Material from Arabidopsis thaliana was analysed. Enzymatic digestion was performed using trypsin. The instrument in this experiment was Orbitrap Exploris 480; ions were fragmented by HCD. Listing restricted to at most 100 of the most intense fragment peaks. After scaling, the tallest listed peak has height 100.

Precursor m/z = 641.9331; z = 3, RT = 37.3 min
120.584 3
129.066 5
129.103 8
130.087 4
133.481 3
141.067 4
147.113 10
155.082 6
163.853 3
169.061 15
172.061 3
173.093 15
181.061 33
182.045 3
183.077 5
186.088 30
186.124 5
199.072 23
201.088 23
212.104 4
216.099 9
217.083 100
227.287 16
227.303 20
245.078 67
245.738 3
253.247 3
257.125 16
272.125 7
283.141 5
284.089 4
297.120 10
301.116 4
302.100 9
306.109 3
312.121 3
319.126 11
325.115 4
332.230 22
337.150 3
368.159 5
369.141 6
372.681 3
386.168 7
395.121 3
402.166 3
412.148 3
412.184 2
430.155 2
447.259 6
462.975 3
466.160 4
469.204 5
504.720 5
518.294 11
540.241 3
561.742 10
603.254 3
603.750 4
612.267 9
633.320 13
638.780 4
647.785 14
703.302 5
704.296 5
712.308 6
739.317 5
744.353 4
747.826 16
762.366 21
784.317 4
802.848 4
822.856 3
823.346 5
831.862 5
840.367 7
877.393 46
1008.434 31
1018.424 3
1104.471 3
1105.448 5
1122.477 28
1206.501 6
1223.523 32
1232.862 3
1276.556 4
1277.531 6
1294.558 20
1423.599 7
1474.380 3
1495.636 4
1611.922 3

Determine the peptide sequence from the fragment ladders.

The precursor at m/z 641.9331, charge 3+, has a neutral mass of 1922.777 Da.

Reading the y ions from the C-terminus, with water plus a proton (19.018) as the start:
y1 147.113: +128.095 = K
y3 332.230: +185.117 = a gap that may be G + K (this step gives no order)
y4 447.259: +115.029 = D
y5 518.294: +71.035 = A
y6 633.320: +115.026 = D
y7 762.366: +129.046 = E
y8 877.393: +115.027 = D
y9 1008.434: +131.041 = M
y10 1122.477: +114.043 = N
y11 1223.523: +101.046 = T
y12 1294.558: +71.035 = A
y13 1423.599: +129.041 = E
Final y -> MH+: 500.19 = a gap (residues unknown)

We read the b series from the N-terminus, starting from a proton (1.007):
b2 245.078: +244.071 = a gap that may be D + E, or M(+15.99) + P (this step gives no order)
b3 302.100: +57.022 = G
b4 430.155: +128.055 = Q

The complement of y 1423.599 lies 71.04 from b 430.155: A

What the steps support is {244.071}GQAEATNMDEDAD{185.117}K; they leave the rest open.

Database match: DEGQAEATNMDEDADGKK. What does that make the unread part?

DE accounts for the 244.071 gap (calc. 244.070).
GK accounts for the 185.117 gap (calc. 185.116).
Total: 1922.780 Da calculated, 1922.777 Da from the precursor.

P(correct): 99%
Annotation:
- 129.103: y1-H2O
- 130.087: y1-NH3
- 147.113: y1
- 155.082: internal AT-H2O
- 173.093: internal AT
- 183.077: internal AE-H2O
- 186.088: internal GQ
- 186.124: internal GK
- 201.088: internal AE
- 216.099: internal TN
- 217.083: a2
- 245.078: b2
- 257.125: internal GQA
- 272.125: internal AEA
- 284.089: b3-H2O
- 302.100: b3
- 332.230: y3
- 372.681: y7-H2O++
- 386.168: internal EGQA
- 402.166: a4
- 412.148: b4-H2O
- 430.155: b4
- 447.259: y4
- 504.720: y9++
- 518.294: y5
- 561.742: y10++
- 603.750: y11-NH3++
- 612.267: y11++
- 633.320: y6
- 638.780: y12-H2O++
- 647.785: y12++
- 703.302: y13-H2O++
- 712.308: y13++
- 739.317: y14-NH3++
- 744.353: y7-H2O
- 747.826: y14++
- 762.366: y7
- 784.317: b8-H2O
- 802.848: y15-H2O++
- 840.367: y16++
- 877.393: y8
- 1008.434: y9
- 1104.471: y10-H2O
- 1105.448: y10-NH3
- 1122.477: y10
- 1206.501: y11-NH3
- 1223.523: y11
- 1276.556: y12-H2O
- 1277.531: y12-NH3
- 1294.558: y12
- 1423.599: y13